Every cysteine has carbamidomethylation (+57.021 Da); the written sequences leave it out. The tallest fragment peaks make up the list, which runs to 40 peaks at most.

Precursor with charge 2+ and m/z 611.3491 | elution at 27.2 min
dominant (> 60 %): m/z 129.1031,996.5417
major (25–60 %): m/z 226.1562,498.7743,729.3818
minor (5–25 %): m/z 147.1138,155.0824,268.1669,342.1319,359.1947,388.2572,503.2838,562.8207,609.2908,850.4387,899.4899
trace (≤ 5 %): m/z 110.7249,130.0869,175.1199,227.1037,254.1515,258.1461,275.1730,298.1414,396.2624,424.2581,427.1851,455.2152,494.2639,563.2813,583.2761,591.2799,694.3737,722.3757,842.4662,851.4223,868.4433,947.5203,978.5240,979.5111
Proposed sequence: PKPGLPEDLQK (firm, 99%)
Mods: none; Elemental formula: C55H92N14O17; Monoisotopic mass: 1220.6765 Da; Explained intensity: 88%; Cleavages seen: 9 of 10; Observed mass: 1220.684 Da; Cleavage: one end was not made by the enzyme; Order taken from the database: P6-E7
Ions assigned: 996.5417 y9, 129.1031 y1-H2O, 729.3818 y6, 226.1562 b2, 498.7743 y9^2, 155.0824 PG internal, 268.1669 PGL internal, 609.2908 PGLPED internal, 899.4899 y8, 562.8207 y10^2, 342.1319 PED internal, 388.2572 y3, 147.1138 y1, 503.2838 y4, 455.2152 LPED internal, 583.2761 PEDLQ internal, 842.4662 y7, 978.5240 y9-H2O, 979.5111 y9-NH3, 494.2639 PGLPE internal, 227.1037 PE internal, 258.1461 y2-NH3, 275.1730 y2, 130.0869 y1-NH3, 947.5203 b9, 396.2624 KPGL internal

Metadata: Experimental condition: run type: standard; material: synthetic tryptic peptide pool. Acquisition details: instrument Orbitrap Fusion ETD, fragmentation HCD. The peptides are synthetic standards.